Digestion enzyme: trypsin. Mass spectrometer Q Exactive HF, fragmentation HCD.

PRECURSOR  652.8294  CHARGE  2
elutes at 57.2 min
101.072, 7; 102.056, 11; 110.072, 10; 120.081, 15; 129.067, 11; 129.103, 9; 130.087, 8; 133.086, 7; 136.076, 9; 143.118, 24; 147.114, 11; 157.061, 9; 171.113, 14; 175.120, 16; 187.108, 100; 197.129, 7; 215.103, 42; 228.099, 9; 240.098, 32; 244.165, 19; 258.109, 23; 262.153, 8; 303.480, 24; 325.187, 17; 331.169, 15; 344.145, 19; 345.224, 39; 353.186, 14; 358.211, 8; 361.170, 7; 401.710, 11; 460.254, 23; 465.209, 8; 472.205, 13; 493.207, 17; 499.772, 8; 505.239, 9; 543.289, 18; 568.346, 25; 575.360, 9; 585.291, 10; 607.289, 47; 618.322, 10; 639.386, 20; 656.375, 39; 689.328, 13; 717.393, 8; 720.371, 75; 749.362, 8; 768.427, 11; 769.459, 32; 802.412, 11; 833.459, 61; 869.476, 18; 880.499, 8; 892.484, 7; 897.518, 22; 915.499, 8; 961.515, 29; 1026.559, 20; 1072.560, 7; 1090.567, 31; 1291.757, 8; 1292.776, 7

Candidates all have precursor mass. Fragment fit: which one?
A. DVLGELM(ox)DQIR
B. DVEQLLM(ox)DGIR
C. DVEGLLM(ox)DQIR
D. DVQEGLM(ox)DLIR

Best fit: B
Matched fragment ions of the b and y series: 3 for A, 12 for B, 5 for C and 5 for D.

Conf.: 99%
Marked peaks: 101.072 imm Q; 102.056 imm E; 175.120 y1; 187.108 a2; 215.103 b2; 240.098 int EQ-H2O; 258.109 int EQ; 344.145 b3; 345.224 y3; 460.254 y4; 472.205 b4; 543.289 y5-CH4SO; 585.291 b5; 607.289 y5; 656.375 y6-CH4SO; 720.371 y6; 769.459 y7-CH4SO; 833.459 y7; 897.518 y8-CH4SO; 961.515 y8; 1026.559 y9-CH4SO; 1072.560 y9-H2O; 1090.567 y9
Looks chimeric with: VAPEEHPVLLTEAPLNPK/3 at m/z 652.03, with 147.114 y1; 171.113 b2; 244.165 y2; 358.211 y3; 568.346 y5; 639.386 y6; 768.427 y7; 869.476 y8